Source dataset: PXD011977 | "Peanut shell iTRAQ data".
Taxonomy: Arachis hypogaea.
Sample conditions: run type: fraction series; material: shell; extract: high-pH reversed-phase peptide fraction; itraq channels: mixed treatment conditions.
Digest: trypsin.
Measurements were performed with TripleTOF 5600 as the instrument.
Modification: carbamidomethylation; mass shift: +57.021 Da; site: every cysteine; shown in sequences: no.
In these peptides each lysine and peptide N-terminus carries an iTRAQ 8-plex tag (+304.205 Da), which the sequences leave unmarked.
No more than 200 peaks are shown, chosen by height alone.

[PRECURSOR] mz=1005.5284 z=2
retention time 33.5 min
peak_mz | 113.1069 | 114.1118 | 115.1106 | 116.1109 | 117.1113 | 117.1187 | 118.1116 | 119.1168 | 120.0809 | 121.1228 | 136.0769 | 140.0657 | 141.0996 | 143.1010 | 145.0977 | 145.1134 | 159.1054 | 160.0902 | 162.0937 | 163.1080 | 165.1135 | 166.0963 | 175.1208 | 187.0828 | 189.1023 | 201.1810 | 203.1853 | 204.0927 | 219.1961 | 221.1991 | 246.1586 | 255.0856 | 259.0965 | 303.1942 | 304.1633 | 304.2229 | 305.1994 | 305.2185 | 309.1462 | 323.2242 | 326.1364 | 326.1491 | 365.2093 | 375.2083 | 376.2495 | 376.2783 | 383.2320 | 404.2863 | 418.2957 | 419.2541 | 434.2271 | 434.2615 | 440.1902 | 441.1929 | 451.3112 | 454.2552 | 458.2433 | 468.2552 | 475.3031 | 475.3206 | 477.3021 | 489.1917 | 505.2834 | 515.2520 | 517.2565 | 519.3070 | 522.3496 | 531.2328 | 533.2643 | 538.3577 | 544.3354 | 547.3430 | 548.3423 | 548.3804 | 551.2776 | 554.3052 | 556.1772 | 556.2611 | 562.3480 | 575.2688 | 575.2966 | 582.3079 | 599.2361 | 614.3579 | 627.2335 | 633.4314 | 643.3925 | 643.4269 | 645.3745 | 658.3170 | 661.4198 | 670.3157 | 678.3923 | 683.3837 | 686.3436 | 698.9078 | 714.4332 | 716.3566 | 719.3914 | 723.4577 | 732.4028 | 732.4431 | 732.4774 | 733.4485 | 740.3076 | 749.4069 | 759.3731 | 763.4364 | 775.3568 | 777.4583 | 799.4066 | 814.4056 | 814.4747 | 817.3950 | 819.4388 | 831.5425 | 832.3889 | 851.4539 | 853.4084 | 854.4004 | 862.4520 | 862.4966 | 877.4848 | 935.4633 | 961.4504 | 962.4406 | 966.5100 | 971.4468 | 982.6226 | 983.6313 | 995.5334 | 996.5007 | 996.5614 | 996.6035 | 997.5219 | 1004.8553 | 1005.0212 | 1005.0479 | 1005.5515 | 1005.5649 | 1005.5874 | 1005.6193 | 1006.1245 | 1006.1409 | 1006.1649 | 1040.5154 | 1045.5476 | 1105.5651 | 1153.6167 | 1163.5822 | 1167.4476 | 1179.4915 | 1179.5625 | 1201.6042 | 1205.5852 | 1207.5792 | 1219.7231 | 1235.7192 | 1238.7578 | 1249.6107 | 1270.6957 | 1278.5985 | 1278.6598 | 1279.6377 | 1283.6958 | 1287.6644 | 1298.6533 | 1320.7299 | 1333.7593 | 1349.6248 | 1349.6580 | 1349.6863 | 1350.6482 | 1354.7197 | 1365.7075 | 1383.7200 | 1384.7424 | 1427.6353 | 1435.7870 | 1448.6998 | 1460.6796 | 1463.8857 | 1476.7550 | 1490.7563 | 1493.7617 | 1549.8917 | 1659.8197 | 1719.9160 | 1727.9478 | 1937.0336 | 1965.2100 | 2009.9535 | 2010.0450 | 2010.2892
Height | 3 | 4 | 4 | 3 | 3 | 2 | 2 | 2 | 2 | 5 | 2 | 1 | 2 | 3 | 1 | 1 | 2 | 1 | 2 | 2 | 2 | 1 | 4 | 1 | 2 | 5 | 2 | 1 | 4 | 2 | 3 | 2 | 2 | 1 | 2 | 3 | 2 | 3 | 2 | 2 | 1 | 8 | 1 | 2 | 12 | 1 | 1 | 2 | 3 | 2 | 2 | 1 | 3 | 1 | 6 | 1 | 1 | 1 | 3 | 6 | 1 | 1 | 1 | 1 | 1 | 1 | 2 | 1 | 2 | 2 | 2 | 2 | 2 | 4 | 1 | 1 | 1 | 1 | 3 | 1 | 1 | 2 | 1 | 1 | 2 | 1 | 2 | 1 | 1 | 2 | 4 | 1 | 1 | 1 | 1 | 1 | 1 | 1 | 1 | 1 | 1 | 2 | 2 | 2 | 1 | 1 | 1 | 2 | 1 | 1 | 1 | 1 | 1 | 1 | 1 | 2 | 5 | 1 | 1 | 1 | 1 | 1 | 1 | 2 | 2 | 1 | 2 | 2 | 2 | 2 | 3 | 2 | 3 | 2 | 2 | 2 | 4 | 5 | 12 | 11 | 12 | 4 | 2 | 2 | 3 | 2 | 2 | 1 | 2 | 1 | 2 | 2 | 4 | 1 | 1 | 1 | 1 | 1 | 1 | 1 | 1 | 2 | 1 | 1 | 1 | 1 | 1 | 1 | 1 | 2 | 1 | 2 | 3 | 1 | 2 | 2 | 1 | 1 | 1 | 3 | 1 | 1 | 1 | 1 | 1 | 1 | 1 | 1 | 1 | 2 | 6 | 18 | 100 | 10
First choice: AVSVAVFAEGAEAEEAR
Confidence: 90%
PTMs: only the fixed ones
Formula: C80[13C]7H140N23[15N]O30
Precursor mass error: +2.5 ppm
Bonds covered: 10 of 16
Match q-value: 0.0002
Peak identities:
  113.1069 reporter ion
  114.1118 reporter ion
  115.1106 reporter ion
  116.1109 reporter ion
  117.1113 reporter ion
  117.1187 reporter ion
  118.1116 reporter ion
  119.1168 reporter ion
  121.1228 reporter ion
  175.1208 y(1)+
  246.1586 y(2)+
  376.2495 b(1)+
  475.3206 b(2)+
  544.3354 b(3)-H2O+
  562.3480 b(3)+
  575.2688 y(5)+
  661.4198 b(4)+
  714.4332 b(5)-H2O+
  732.4431 b(5)+
  759.3731 y(15)-H2O++
  775.3568 y(7)+
  832.3889 y(8)+
  1278.5985 y(12)+
  1349.6248 y(13)+
  1435.7870 b(12)+
  1448.6998 y(14)+
  2010.0450 precursor+